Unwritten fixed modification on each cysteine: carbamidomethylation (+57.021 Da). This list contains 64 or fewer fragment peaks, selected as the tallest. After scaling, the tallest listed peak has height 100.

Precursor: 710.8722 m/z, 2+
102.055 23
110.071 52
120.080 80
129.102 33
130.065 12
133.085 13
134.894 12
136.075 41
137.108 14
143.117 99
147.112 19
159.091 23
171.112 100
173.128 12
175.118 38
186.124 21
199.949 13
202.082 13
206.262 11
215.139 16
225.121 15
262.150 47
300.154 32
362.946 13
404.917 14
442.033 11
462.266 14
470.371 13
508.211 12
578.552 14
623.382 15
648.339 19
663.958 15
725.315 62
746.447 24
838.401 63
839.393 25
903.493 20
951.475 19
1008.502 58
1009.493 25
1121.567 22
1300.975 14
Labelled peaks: 175.118 -> y1; 262.150 -> y2; 725.315 -> y6; 838.401 -> y7; 951.475 -> y8; 1008.502 -> y9; 171.112 -> b2; 300.154 -> b3; 143.117 -> a2; 202.082 -> int(SN); 102.055 -> imm(E); 120.080 -> imm(F)
Peptide: GLELGIISNFDSR
How sure: 99%
Modified residues: none
Chemical formula: C62H101N17O21
Matched intensity: 52%
Bond coverage: 8 of 12
Protein: Haloacid dehalogenase, subfamily IA (NITMOv2_2468, A0A0K2GD49)
Taxon: Nitrospira moscoviensis
Observed mass: 1419.730 Da
Residues whose order the peaks leave open: G1-L2, S8-D11

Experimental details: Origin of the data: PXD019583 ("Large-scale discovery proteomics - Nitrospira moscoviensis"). Species sampled: Nitrospira moscoviensis. Sample conditions: run type: fraction series; strain: M-1; genome: NZ_CP011801.1; material: cells; medium: NOB mineral salts medium with nitrite; setting: membrane bioreactor, steady state; extract: soluble protein fraction, high pH reversed-phase fractionated; fraction: high pH fraction 8. Proteins were digested with trypsin. The mass spectrometer was Q Exactive.